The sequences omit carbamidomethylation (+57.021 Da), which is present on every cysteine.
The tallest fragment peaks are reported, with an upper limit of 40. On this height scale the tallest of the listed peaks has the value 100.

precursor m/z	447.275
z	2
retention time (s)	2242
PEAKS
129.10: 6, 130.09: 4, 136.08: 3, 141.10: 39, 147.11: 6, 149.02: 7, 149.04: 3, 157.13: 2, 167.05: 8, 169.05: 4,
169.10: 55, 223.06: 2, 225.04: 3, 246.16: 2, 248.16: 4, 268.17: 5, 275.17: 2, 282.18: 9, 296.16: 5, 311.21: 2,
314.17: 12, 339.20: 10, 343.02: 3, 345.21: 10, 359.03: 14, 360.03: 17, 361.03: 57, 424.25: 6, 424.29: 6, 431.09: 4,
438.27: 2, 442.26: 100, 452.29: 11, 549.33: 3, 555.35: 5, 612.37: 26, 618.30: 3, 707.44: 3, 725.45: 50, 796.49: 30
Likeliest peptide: PALGLPPTK - 99%
Modified residues: none
Molecular formula: C42H72N10O11
Matched intensity: 73%
Cleavages seen: 8 of 8
Taxon: Homo sapiens
Precursor neutral mass: 892.535 Da
Order taken from the database: none
Annotation: 442.26 is y4 | 169.10 is b2 | 725.45 is y7 | 141.10 is a2 | 796.49 is y8 | 612.37 is y6 | 452.29 is b5 | 339.20 is b4 | 345.21 is y3 | 282.18 is b3 | 424.25 is y4-H2O | 424.29 is a5 | 147.11 is y1 | 129.10 is y1-H2O | 296.16 is int PPT | 268.17 is int GLP | 555.35 is y5 | 248.16 is y2 | 130.09 is y1-NH3 | 549.33 is b6 | 707.44 is y7-H2O | 311.21 is a4 | 438.27 is prec-H2O 2+

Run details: Species sampled: Homo sapiens. Enzyme used for proteolysis: trypsin. These are HCD spectra.